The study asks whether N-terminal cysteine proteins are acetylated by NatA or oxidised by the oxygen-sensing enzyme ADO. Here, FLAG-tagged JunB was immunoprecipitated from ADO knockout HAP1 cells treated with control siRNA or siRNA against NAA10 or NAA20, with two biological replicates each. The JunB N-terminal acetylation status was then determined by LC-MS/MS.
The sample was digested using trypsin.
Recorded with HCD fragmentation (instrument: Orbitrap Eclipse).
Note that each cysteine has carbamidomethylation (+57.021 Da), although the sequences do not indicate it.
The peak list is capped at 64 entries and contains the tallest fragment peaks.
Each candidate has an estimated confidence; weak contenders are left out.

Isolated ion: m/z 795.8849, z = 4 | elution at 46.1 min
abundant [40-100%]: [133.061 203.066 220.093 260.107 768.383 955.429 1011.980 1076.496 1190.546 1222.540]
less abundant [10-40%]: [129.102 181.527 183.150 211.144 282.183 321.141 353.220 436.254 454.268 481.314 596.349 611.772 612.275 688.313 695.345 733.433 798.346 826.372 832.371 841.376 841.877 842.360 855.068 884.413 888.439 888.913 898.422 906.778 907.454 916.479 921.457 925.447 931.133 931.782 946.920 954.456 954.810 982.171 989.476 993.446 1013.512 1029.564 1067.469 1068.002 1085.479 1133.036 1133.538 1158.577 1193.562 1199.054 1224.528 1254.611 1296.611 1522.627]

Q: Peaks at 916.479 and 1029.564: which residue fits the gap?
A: Gap: 113.085 | Match: leucine or isoleucine (L/I) | Residue mass: 113.084

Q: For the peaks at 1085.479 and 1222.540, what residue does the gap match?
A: For a gap of 137.061, the match is histidine (H), with residue mass 137.059.

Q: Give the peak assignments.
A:
ion	m/z
y1	133.06
y2	220.09
y3	321.14
y9	916.48
y10	1029.56
y26(3+)	931.78
b2	260.11
b9	1085.48
b10	1222.54
b10(2+)	611.77
b15(2+)	841.38
b17(2+)	955.43
b18(2+)	1011.98
b19(2+)	1076.50
b20(2+)	1133.04
b21(2+)	1190.55
b22(2+)	1254.61
b24(3+)	906.78
y2-17	203.07
b9-18	1067.47
b15-18(2+)	832.37
b16-18(2+)	888.91
b17-17(2+)	946.92
int PI-28	183.15
int PI	211.14
int PIA	282.18
int PIAA	353.22
int LDKP	454.27
b10(2+) 13C	612.28
b15(2+) 13C	841.88
b20(2+) 13C	1133.54

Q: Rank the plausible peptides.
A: VCKSCYSSLHPTSSSIDLELDKPIAATSN (prob. 0.99)

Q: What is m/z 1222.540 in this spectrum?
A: Identity of m/z 1222.540: b10 - the first 10 residues (VCKSCYSSLH), charge 1+.